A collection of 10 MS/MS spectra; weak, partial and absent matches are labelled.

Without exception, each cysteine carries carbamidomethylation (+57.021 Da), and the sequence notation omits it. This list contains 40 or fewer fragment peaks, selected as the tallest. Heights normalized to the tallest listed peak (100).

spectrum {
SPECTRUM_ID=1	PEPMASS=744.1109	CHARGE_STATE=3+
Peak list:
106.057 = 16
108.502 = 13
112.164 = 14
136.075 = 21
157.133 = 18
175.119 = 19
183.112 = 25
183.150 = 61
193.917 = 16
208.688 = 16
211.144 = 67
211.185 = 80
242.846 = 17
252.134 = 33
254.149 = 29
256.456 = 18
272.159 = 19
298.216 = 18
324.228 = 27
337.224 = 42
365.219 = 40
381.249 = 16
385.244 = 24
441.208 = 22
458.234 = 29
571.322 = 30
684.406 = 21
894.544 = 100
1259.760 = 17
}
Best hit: VTAILLTPYPPGIPLLIPGER, 0.90
Theoretical neutral mass: 2229.3137 Da
Intensity explained: 52%
Taxon: Cupriavidus necator
Peak annotations: 136.075 -> Y immonium, 175.119 -> y1+, 183.112 -> b2-H2O+, 252.134 -> internal PPG, 254.149 -> b3-H2O+, 272.159 -> b3+, 324.228 -> internal IPL, 365.219 -> internal PPGI, 381.249 -> internal GIPL, 385.244 -> b4+, 441.208 -> y4-NH3+, 458.234 -> y4+, 571.322 -> y5+, 684.406 -> y6+, 894.544 -> y8+

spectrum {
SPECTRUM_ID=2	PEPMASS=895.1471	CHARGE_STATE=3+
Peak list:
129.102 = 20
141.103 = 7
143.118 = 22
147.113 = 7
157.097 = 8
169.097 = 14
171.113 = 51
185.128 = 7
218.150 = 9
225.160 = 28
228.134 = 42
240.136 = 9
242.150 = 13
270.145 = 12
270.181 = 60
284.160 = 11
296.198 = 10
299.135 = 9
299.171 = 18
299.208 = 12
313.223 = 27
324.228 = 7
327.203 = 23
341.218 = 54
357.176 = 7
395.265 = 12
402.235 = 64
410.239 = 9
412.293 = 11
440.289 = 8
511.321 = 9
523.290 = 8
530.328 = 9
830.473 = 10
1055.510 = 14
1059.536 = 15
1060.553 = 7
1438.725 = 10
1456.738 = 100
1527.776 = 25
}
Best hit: IGVAVASASVTSIAPATQGGDQTAKPSAK, 0.90
Theoretical neutral mass: 2682.4188 Da
Intensity explained: 81%
Peak annotations: 129.102 -> y1-H2O+, 141.103 -> internal AP-CO, 143.118 -> a2+, 147.113 -> y1+, 157.097 -> internal GV, 169.097 -> internal AP, 171.113 -> b2+, 185.128 -> internal IA, 218.150 -> y2+, 228.134 -> internal GVA, 240.136 -> internal APA, 242.150 -> internal AVA, 270.145 -> internal PAT, 270.181 -> b3+, 313.223 -> a4+, 327.203 -> internal GVAV, 341.218 -> b4+, 402.235 -> y4+, 412.293 -> a5+, 440.289 -> b5+, 511.321 -> b6+, 530.328 -> y5+, 830.473 -> y8+, 1059.536 -> y11+, 1438.725 -> y15-H2O+, 1456.738 -> y15+, 1527.776 -> y16+

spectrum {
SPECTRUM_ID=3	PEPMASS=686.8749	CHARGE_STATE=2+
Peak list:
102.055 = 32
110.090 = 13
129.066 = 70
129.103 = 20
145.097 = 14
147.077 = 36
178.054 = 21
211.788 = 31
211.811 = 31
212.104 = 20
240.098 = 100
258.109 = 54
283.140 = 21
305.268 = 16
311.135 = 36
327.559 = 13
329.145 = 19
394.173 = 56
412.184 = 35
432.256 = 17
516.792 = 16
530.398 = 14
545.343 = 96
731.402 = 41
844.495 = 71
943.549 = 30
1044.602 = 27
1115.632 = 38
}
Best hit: EQATVIADIREK, 0.99
Theoretical neutral mass: 1371.7358 Da
Intensity explained: 62%
Taxon: Cupriavidus necator
Peak annotations: 102.055 -> a1+, 129.103 -> y1-H2O+, 240.098 -> b2-H2O+, 258.109 -> b2+, 311.135 -> b3-H2O+, 329.145 -> b3+, 412.184 -> b4-H2O+, 432.256 -> y3+, 545.343 -> y4+, 731.402 -> y6+, 844.495 -> y7+, 943.549 -> y8+, 1044.602 -> y9+, 1115.632 -> y10+

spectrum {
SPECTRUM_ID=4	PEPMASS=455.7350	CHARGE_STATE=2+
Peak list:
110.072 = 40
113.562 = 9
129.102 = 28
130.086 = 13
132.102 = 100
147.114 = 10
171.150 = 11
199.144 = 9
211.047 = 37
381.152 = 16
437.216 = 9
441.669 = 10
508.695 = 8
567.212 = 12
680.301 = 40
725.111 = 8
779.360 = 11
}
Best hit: LADHAGDVL, 0.90
Theoretical neutral mass: 909.4556 Da
Intensity explained: 58%
Taxon: Cupriavidus necator
Peak annotations: 110.072 -> H immonium, 132.102 -> y1+, 381.152 -> internal DHAG, 437.216 -> b4+, 680.301 -> b7+, 779.360 -> b8+

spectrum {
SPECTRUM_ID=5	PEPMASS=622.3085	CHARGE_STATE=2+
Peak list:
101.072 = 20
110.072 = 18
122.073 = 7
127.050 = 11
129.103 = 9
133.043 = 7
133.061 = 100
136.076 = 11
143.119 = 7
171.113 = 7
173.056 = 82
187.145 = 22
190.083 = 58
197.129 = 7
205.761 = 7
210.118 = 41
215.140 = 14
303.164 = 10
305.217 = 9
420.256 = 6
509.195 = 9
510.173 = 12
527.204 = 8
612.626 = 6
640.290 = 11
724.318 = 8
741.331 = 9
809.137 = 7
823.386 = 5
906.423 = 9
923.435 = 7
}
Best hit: QTCHITVTLGN, 0.99
Theoretical neutral mass: 1242.6027 Da
Intensity explained: 77%
Taxon: Cupriavidus necator
Peak annotations: 101.072 -> a1+, 110.072 -> H immonium, 133.043 -> C(cam) immonium, 133.061 -> y1+, 143.119 -> internal LG-CO, 171.113 -> internal LG, 173.056 -> y2-NH3+, 187.145 -> internal IT-CO, 190.083 -> y2+, 197.129 -> internal IT-H2O, 215.140 -> internal IT, 303.164 -> y3+, 509.195 -> b4-H2O+, 510.173 -> b4-NH3+, 527.204 -> b4+, 640.290 -> b5+, 724.318 -> b6-NH3+, 741.331 -> b6+, 823.386 -> b7-NH3+, 923.435 -> b8-H2O+

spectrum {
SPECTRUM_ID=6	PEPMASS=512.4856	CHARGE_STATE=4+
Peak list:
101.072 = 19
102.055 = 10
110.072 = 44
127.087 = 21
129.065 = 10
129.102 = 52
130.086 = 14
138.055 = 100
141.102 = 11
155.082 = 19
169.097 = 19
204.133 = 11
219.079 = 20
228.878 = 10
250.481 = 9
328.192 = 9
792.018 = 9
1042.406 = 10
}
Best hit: AM(ox)M(ox)EQLQHEDVVDREGK, 0.60
Peak annotations: 101.072 -> Q immonium, 102.055 -> E immonium, 110.072 -> H immonium, 129.102 -> y1-H2O+, 130.086 -> y1-NH3+, 155.082 -> b2-CH4SO+, 204.133 -> y2+, 219.079 -> b2+

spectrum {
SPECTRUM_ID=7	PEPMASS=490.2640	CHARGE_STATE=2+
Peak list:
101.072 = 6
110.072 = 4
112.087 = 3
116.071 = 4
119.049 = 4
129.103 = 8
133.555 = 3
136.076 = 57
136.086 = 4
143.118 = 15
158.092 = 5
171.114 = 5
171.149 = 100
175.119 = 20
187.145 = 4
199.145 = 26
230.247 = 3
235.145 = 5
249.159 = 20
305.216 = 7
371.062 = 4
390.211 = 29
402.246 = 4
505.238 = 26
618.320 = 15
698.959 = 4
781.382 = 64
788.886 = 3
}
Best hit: VVYIDSQR, 0.99
Theoretical neutral mass: 978.5134 Da
Intensity explained: 78%
Taxon: Cupriavidus necator
Peak annotations: 101.072 -> Q immonium, 112.087 -> R-NH3 immonium, 136.076 -> Y immonium, 158.092 -> y1-NH3+, 171.149 -> a2+, 175.119 -> y1+, 199.145 -> b2+, 390.211 -> y3+, 505.238 -> y4+, 618.320 -> y5+, 781.382 -> y6+

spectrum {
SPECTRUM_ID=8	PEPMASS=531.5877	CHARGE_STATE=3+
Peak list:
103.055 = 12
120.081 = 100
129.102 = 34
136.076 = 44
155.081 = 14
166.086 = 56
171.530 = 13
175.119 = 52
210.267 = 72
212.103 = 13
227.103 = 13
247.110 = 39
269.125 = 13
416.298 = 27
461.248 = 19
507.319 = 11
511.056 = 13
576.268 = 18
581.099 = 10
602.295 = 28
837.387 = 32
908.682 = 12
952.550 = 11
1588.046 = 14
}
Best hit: VM(ox)IGANPGGGFDQTGR, 0.90
Theoretical neutral mass: 1591.7413 Da
Intensity explained: 49%
Taxon: Cupriavidus necator
Peak annotations: 120.081 -> F immonium, 155.081 -> internal PG, 175.119 -> y1+, 212.103 -> internal NP, 247.110 -> b2+, 269.125 -> internal NPG, 461.248 -> y4+, 576.268 -> y5+, 602.295 -> b6+, 837.387 -> y8+

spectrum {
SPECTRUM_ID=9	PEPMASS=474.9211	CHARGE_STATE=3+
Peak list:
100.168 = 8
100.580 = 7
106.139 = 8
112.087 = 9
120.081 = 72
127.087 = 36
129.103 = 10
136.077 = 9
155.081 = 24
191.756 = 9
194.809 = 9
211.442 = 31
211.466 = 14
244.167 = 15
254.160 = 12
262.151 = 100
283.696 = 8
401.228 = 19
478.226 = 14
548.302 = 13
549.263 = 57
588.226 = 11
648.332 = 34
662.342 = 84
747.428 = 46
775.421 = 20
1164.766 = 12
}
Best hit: RPFFNIVATDSR, 0.99
Theoretical neutral mass: 1421.7415 Da
Intensity explained: 69%
Taxon: Cupriavidus necator
Peak annotations: 112.087 -> R-NH3 immonium, 120.081 -> F immonium, 254.160 -> b2+, 262.151 -> y2+, 401.228 -> b3+, 478.226 -> y4+, 548.302 -> b4+, 549.263 -> y5+, 648.332 -> y6+, 662.342 -> b5+, 747.428 -> a6+, 775.421 -> b6+

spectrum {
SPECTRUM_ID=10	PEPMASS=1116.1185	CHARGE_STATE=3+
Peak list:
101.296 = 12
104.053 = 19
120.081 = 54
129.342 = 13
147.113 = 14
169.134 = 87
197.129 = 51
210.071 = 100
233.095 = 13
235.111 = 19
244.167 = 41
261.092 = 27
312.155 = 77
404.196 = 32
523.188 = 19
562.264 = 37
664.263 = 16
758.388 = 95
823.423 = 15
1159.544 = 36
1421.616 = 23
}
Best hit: MEFDFGQNDDDNDGEPVDFSGQEPVGTCPK, 0.90
Theoretical neutral mass: 3345.3350 Da
Intensity explained: 80%
Taxon: Cupriavidus necator
Peak annotations: 104.053 -> M immonium, 120.081 -> F immonium, 147.113 -> y1+, 169.134 -> internal PV-CO, 197.129 -> internal PV, 233.095 -> a2+, 235.111 -> internal FS, 244.167 -> y2+, 261.092 -> b2+, 312.155 -> internal PVD, 404.196 -> y3+, 523.188 -> b4+, 562.264 -> y5+, 758.388 -> y7+, 1159.544 -> y11+, 1421.616 -> y13+

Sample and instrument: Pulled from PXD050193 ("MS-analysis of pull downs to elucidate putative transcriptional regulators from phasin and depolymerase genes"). The biological source of the sample is Cupriavidus necator H16. The protease here was trypsin. The experiment used Q Exactive HF as its mass spectrometer. Processing: isotope clusters collapsed and converted to charge 1; other peaks left as measured.